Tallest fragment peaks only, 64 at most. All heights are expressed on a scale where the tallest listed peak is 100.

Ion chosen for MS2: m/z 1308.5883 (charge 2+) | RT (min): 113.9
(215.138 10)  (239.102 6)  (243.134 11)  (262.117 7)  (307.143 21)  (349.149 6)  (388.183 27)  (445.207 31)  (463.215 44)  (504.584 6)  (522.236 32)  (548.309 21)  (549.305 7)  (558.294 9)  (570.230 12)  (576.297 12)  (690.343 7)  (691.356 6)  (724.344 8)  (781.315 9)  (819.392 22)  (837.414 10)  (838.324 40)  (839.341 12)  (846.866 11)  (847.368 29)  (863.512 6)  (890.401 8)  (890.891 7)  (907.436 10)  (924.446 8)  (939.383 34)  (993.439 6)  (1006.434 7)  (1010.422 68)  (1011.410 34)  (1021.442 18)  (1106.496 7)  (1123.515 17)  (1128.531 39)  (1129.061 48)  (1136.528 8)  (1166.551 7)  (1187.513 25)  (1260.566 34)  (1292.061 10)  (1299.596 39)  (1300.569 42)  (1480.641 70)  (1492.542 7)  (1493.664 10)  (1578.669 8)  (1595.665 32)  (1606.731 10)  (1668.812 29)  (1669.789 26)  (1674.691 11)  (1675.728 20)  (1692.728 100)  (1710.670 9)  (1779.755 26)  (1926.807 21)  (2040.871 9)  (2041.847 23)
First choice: EIYGINFSPN[Deamidated]GYHIATGSGDNTC[Carbamidomethyl]K
How sure: 99%
PTMs: deamidation on N10 and carbamidomethylation on C23
Chemical formula: C113H166N30O40S
Bond coverage: 16 of 23
Organism: Homo sapiens
Neutral mass: 2615.162 Da
Peak assignments:
* 307.14 = y(2)
* 522.24 = y(4)
* 781.32 = y(7)
* 838.32 = y(8)
* 939.38 = y(9)
* 1010.42 = y(10)
* 1123.52 = y(11)
* 1260.57 = y(12)
* 1480.64 = y(14)
* 1595.67 = y(15)
* 1692.73 = y(16)
* 846.87 = y(16)²⁺
* 1779.76 = y(17)
* 1926.81 = y(18)
* 2040.87 = y(19)
* 1187.51 = y(22)²⁺
* 243.13 = b(2)
* 463.22 = b(4)
* 576.30 = b(5)
* 690.34 = b(6)
* 837.41 = b(7)
* 924.45 = b(8)
* 1136.53 = b(10)
* 1493.66 = b(13)
* 1606.73 = b(14)
* 1106.50 = y(11)-NH3
* 1578.67 = y(15)-NH3
* 1674.69 = y(16)-H2O
* 1675.73 = y(16)-NH3
* 388.18 = b(3)-H2O
* 445.21 = b(4)-H2O
* 558.29 = b(5)-H2O
* 819.39 = b(7)-H2O
* 907.44 = b(8)-NH3
* 215.14 = a(2)
* 548.31 = a(5)
* 1299.60 = precursor-H2O²⁺
* 262.12 = internal NF
* 349.15 = internal NFS
* 570.23 = internal PN[Deamidated]GYH

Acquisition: Sample from Homo sapiens. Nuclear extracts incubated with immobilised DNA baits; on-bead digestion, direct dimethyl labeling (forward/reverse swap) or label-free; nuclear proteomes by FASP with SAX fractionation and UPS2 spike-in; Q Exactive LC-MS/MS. Recorded for this sample: strain: K562; treatment: none (nuclear proteome); extract: nuclear extract, FASP digest; method: label-free, SAX fractionation; fraction: SAX pH 4. Digest: trypsin. Fragmentation by HCD.